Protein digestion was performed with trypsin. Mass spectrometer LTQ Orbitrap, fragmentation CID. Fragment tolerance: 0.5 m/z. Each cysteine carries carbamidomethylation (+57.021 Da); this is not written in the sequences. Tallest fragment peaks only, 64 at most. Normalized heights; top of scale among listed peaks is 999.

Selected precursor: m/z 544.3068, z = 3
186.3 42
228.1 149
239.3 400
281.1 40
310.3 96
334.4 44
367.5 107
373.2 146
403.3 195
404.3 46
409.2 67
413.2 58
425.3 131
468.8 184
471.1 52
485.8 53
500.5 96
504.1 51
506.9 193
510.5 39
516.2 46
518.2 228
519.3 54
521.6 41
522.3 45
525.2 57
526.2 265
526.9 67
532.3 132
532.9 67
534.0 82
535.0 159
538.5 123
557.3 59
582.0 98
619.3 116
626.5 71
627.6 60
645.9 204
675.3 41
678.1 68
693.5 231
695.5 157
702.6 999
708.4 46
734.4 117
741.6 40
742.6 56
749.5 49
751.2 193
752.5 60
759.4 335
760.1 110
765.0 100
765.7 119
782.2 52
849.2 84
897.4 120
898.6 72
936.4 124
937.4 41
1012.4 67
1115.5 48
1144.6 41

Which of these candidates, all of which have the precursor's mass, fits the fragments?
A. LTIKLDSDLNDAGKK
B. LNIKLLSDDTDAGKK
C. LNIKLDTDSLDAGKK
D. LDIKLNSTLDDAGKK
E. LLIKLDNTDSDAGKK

B - LNIKLLSDDTDAGKK.

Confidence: very strong, 99%
Peak assignments: 403.3 is y4; 518.2 is y5; 619.3 is y6; 310.3 is y6(2+); 367.5 is y7(2+); 849.2 is y8; 425.3 is y8(2+); 936.4 is y9; 525.2 is y10(2+); 582.0 is y11(2+); 645.9 is y12(2+); 702.6 is y13(2+); 759.4 is y14(2+); 228.1 is b2; 695.5 is b6; 897.4 is b8; 1012.4 is b9; 557.3 is b10(2+); 516.2 is y10-18(2+); 693.5 is y13-18(2+); 468.8 is y9(2+) or y13(3+); 506.9 is b9(2+) or y14(3+); 538.5 is prec-18(3+); 404.3 is y4 13C; 519.3 is y5 13C; 898.6 is b8 13C; 937.4 is y9 13C